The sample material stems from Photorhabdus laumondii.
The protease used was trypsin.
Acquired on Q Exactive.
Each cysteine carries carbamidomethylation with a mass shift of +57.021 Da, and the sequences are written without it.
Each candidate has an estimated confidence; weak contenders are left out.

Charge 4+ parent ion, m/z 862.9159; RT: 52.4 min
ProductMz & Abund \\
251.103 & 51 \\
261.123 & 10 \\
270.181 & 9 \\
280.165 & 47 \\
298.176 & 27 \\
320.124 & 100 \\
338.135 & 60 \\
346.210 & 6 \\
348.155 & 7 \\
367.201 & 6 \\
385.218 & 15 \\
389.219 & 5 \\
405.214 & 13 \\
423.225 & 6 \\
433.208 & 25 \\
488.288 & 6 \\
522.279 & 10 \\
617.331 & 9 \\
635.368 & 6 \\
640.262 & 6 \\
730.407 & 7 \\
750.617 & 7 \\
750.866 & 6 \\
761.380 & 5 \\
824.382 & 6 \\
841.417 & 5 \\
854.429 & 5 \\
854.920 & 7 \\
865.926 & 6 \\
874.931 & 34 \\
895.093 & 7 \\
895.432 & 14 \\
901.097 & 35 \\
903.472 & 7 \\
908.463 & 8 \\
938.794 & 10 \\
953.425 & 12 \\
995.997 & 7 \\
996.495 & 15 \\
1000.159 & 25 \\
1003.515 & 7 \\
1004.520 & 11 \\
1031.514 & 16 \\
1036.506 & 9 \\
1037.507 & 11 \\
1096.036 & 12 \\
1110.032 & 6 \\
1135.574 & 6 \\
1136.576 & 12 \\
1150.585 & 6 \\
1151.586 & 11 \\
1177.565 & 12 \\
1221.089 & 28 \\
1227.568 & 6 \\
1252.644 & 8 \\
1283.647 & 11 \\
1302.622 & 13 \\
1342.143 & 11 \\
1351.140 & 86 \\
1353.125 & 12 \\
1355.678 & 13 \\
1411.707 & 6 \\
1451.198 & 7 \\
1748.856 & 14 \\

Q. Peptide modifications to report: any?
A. None.

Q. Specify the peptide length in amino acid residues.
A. Length: 29 residues.

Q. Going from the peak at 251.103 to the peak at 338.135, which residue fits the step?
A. Here the gap is 87.032, a match for serine (S) with its residue mass of 87.032.

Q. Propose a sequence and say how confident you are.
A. SYSLPSLPYSYEALEPHFDKQTMEIHHTK (99%)

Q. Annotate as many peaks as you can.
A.
251.103: b(2)
261.123: internal PY
280.165: internal SLP-H2O
298.176: internal SLP
320.124: b(3)-H2O
338.135: b(3)
348.155: internal PYS
385.218: y(3)
433.208: b(4)-H2O
522.279: y(4)
635.368: y(5)
640.262: internal PYSYE
865.926: y(14)-H2O(2+)
874.931: y(14)(2+)
901.097: y(22)(3+)
995.997: y(16)(2+)
996.495: y(8)
1000.159: y(25)(3+)
1031.514: y(17)(2+)
1096.036: y(18)(2+)
1177.565: y(19)(2+)
1221.089: y(20)(2+)
1252.644: y(10)
1302.622: y(21)(2+)
1342.143: y(22)-H2O(2+)
1351.140: y(22)(2+)
1451.198: y(24)(2+)
1748.856: y(14)

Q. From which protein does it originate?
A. Superoxide dismutase (sodA, A0A6L9JLF5), residues 2 to 30.

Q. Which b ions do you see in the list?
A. b2 and b3.